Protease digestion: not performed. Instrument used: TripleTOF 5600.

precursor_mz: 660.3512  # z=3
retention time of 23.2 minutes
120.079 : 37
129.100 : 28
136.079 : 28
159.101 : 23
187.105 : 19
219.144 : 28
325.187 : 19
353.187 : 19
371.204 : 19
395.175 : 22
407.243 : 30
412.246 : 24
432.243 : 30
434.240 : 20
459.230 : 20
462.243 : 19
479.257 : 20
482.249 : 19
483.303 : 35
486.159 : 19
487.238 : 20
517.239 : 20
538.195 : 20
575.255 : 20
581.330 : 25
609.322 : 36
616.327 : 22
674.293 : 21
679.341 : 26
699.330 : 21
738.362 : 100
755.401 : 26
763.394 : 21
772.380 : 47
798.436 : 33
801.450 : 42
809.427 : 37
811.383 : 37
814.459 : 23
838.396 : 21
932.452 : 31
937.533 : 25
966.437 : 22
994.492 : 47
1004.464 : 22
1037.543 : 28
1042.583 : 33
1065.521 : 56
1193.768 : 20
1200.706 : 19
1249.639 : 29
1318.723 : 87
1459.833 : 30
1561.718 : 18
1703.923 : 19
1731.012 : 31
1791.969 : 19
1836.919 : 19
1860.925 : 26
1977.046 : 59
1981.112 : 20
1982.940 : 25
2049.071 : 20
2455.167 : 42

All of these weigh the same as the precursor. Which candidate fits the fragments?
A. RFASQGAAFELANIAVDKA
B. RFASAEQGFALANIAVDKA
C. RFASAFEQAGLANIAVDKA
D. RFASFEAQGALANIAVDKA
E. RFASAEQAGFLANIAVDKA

Option D. Matched b and y ions by option: 5 for A, 6 for B, 6 for C, 9 for D and 5 for E.

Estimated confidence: 0.99
Fragment assignments: 120.079 F immonium, 432.243 y4+, 462.243 b4+, 609.322 b5+, 616.327 b12-H2O++, 738.362 b6+, 801.450 y8+, 994.492 b9+, 1042.583 y11+, 1065.521 b10+, 1249.639 b12+